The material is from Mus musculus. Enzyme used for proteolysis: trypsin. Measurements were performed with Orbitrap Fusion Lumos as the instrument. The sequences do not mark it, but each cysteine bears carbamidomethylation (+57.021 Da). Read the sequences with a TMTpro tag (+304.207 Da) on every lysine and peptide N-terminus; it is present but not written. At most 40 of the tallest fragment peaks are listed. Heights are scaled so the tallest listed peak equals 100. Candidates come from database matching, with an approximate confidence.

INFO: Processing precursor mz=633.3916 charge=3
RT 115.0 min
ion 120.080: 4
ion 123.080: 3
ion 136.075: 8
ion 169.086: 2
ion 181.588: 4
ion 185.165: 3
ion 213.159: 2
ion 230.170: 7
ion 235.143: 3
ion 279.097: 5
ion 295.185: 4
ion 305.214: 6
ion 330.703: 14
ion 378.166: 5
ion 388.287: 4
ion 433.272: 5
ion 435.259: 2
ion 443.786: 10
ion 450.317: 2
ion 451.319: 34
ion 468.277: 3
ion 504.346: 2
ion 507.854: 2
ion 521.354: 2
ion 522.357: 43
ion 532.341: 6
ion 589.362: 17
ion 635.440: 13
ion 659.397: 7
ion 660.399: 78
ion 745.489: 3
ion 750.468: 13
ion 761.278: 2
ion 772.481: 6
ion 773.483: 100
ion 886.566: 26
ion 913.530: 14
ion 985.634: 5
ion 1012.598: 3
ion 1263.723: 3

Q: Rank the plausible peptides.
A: GAVGALLVYDIAK (prob. 99%)

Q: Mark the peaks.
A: b6 at 773.483 | b5 at 660.399 | y2 at 522.357 | y1 at 451.319 | b7 at 886.566 | b4 at 589.362 | y5 at 913.530 | y4 at 750.468 | y3 at 635.440 | imm(Y) at 136.075 | whole tag at 305.214 | b3 at 532.341 | b8 at 985.634 | b2 at 433.272 | int VYD at 378.166 | int YD at 279.097 | a6 at 745.489 | b10 at 1263.723 | y6 at 1012.598 | int LV-CO at 185.165 | int LV at 213.159 | a3 at 504.346

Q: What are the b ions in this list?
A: b2, b3, b4, b5, b6, b7, b8 and b10.

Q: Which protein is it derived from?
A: Ras-related protein Rab-11B (Rab11b, P46638), residues 83 to 95; it is shared, with other genes numbering 1.

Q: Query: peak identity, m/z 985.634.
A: What appears at m/z 985.634 is b8, namely the first 8 residues (GAVGALLV), charge 1+.

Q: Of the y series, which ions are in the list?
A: y1, y2, y3, y4, y5 and y6.